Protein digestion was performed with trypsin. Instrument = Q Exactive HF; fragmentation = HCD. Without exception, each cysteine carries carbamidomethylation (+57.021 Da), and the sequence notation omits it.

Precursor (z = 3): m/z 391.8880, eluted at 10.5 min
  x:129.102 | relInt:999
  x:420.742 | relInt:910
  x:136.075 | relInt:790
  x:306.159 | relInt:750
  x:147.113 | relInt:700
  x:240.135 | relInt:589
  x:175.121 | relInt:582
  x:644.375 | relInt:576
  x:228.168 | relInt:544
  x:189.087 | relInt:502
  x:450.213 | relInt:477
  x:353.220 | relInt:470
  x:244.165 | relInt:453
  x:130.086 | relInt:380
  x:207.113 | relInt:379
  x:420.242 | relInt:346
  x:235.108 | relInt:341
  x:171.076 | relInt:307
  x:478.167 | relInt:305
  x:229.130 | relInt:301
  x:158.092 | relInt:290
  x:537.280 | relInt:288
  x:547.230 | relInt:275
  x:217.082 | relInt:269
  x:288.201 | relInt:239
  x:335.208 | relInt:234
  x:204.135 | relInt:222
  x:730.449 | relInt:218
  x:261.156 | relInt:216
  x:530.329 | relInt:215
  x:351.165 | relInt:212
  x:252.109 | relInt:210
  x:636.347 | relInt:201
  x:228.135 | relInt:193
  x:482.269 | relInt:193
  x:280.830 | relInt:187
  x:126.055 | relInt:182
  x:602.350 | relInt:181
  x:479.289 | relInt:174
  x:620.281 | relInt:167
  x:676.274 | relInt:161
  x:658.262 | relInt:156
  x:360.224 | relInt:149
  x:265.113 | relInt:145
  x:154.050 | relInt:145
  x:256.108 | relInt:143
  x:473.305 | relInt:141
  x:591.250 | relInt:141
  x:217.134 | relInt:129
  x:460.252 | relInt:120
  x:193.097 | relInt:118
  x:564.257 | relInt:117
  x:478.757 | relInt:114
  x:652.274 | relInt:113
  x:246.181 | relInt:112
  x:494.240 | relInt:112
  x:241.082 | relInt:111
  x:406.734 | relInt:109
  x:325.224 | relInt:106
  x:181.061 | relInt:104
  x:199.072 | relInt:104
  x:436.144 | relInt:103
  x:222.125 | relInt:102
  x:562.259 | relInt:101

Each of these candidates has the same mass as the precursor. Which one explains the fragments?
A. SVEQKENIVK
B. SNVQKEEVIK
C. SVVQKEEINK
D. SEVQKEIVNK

Which one? D, SEVQKEIVNK. Compare the matched b and y ions: 5 for A, 1 for B, 2 for C and 8 for D.

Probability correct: 0.99
Peak annotations:
ion	m/z
y1-H2O	129.102
y1-NH3	130.086
y1	147.113
a2	189.087
b2-H2O	199.072
b2	217.082
y2	261.156
y3	360.224
y4	473.305
y8(2+)	479.289
y5	602.350
y6	730.449